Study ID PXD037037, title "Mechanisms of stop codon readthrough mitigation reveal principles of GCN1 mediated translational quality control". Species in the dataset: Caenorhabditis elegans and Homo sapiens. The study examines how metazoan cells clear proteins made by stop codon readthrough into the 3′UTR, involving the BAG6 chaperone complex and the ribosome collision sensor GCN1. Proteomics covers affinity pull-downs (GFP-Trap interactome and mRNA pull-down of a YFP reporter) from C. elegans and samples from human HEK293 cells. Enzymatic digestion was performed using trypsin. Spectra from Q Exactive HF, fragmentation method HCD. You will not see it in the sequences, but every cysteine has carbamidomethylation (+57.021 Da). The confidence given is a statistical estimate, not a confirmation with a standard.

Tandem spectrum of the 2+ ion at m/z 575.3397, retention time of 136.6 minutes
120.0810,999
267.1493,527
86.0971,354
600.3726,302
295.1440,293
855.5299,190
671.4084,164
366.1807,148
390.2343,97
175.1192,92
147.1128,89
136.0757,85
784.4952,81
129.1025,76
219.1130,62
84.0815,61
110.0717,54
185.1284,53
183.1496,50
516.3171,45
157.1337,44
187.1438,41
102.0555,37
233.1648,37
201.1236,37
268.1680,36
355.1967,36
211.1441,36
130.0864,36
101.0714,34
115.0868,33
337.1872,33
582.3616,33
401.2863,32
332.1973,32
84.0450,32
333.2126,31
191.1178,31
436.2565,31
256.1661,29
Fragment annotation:
147.1128 → y1
333.2126 → y3
390.2343 → y4
600.3726 → y6
671.4084 → y7
784.4952 → y8
855.5299 → y9
295.1440 → b2
366.1807 → b3
129.1025 → y1-H2O
130.0864 → y1-NH3
582.3616 → y6-H2O
267.1493 → a2
157.1337 → internal AL-CO
183.1496 → internal PI-CO
185.1284 → internal AL
191.1178 → internal FA-CO
211.1441 → internal PI
219.1130 → internal FA
256.1661 → internal ALA
268.1680 → internal PIG
332.1973 → internal FAL
355.1967 → internal PIGS
84.0815 → imm K-NH3
86.0971 → imm L/I
120.0810 → imm F
Possible peptides: {"FFALAPIGSVK": "99%"}
Mods: none
Chemical formula: C57H88N12O13
Calculated monoisotopic mass: 1148.6594 Da
Precursor error: +4.8 ppm
Explained intensity: 86%
Source protein: Lipase lipl-5 (lipl-5, O61866)
Protein positions: 191-201
Measured neutral mass: 1148.665 Da